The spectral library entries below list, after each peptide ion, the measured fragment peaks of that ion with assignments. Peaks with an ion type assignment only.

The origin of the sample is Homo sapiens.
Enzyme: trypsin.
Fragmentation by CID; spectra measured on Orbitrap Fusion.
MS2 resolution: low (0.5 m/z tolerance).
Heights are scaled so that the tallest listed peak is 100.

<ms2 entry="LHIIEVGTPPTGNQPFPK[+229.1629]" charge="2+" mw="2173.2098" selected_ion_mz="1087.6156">
<mz_values>473.32 705.44 717.37 718.47 762.42 845.44 863.49 864.51 1158.62 1196.55 1215.66 1293.62 1294.65 1311.69 1312.71 1313.77 1412.71 1413.68 1457.66 1469.68</mz_values>
<intensity_values>10 14 13 7 7 12 41 26 10 8 10 5 5 67 100 7 7 7 6 13</intensity_values>
<ion>"y2" "b6" "y4" "y4 isotope" "b7" "y5 or b8-H2O" "b8" "b8 isotope" "b11" "y9-H2O" "b12" "y10-H2O" "y10-NH3" "y10" "b13-NH3" "b13-NH3 isotope" "y11" "y11 isotope" "b14" "y12"</ion>
</ms2>
Certainty: confident